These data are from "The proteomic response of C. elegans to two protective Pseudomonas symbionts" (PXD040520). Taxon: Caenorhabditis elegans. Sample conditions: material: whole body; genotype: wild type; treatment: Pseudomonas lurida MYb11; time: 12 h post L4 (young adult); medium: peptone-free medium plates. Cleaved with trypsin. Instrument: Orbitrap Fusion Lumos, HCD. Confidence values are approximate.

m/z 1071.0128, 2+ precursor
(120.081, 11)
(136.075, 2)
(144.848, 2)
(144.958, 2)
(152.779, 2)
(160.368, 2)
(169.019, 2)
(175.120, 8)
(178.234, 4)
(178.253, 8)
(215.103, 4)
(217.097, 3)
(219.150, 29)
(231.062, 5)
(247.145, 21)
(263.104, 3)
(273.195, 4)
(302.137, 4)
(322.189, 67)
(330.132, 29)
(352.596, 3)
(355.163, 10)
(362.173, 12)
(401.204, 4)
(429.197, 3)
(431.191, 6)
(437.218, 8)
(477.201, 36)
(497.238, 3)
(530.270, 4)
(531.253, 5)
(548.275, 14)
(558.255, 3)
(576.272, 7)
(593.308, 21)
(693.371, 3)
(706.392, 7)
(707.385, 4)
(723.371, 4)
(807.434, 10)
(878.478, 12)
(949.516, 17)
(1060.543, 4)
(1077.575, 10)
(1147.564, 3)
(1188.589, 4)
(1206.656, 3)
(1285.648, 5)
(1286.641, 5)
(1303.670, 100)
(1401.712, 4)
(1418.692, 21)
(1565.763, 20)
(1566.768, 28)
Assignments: imm F at 120.081 | y(1) at 175.120 | internal VD at 215.103 | a(2) at 219.150 | internal DD at 231.062 | b(2) at 247.145 | internal FD at 263.104 | y(2) at 322.189 | internal VDD at 330.132 | internal PEQ at 355.163 | b(3) at 362.173 | internal VDDV at 429.197 | y(3) at 437.218 | b(4) at 477.201 | internal PEQAA at 497.238 | a(5) at 548.275 | b(5)-H2O at 558.255 | b(5) at 576.272 | y(5) at 593.308 | y(6) at 706.392 | y(7) at 807.434 | y(8) at 878.478 | y(9) at 949.516 | y(10)-NH3 at 1060.543 | y(10) at 1077.575 | y(12)-NH3 at 1286.641 | y(12) at 1303.670 | y(13) at 1418.692 | y(14) at 1565.763 | y(14) M+1 at 1566.768
Assignment: FVDDVFDPEQAATIGVDFR
Assignment confidence: 99%
Modifications: none | Elemental formula: C97H141N23O32 | Precursor error: -0.1 ppm | Bonds covered: 15 of 18 | Taxon: Caenorhabditis elegans | Neutral mass: 2140.011 Da